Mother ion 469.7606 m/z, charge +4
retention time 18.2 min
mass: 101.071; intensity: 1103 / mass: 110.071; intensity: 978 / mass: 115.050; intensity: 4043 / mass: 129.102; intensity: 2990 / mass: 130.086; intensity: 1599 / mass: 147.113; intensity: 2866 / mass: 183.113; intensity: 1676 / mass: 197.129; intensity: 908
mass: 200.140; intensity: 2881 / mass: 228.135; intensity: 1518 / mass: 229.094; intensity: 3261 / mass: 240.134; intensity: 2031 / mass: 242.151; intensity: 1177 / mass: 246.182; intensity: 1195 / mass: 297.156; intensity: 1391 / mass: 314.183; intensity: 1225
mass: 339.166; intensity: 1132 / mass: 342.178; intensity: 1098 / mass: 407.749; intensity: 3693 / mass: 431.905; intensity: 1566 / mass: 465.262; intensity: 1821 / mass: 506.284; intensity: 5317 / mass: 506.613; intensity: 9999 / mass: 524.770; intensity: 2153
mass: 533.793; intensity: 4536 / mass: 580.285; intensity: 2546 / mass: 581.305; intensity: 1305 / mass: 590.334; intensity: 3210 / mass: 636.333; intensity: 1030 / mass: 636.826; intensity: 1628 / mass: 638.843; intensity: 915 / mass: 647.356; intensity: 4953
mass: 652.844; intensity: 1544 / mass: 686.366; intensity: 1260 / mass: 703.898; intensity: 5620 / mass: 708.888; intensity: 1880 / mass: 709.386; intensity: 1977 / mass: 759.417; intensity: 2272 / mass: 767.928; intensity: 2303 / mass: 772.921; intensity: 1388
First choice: GGNIQLNLHDGRNQIVK 0.99
Modified residues: none | Elemental formula: C79H134N28O25 | Error: +3.1 ppm | Cleavages seen: 11 of 16 | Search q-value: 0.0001 | Source protein: Small ribosomal subunit protein eS4 (rps4e, P62428) | Location: 133-149 | Observed mass: 1875.013 Da
Peak assignments:
  703.898 y12++
  647.356 y11++
  533.793 y9++
  115.050 b2
  407.749 y7++
  229.094 b3
  590.334 y10++
  129.102 y1-H2O
  200.140 internal NI-CO
  147.113 y1
  767.928 y13++
  759.417 y13-NH3++
  465.262 y8++
  130.086 y1-NH3
  431.905 y11+++
  228.135 internal NI
  314.183 a4
  246.182 y2
  242.151 internal IQ
  101.071 imm. Q
  342.178 b4
  110.071 imm. H
  638.843 y11-NH3++

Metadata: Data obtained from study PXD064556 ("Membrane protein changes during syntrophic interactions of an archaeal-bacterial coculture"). The study's record names Nitratidesulfovibrio vulgaris str. Hildenborough and Methanococcus maripaludis S2. Experimental condition: treatment: monoculture; material: whole cells; medium: CCMA medium, anaerobic, 37 °C; time: stationary phase. Digestion: trypsin. The instrument was Orbitrap Exploris 480, and the fragmentation method was HCD.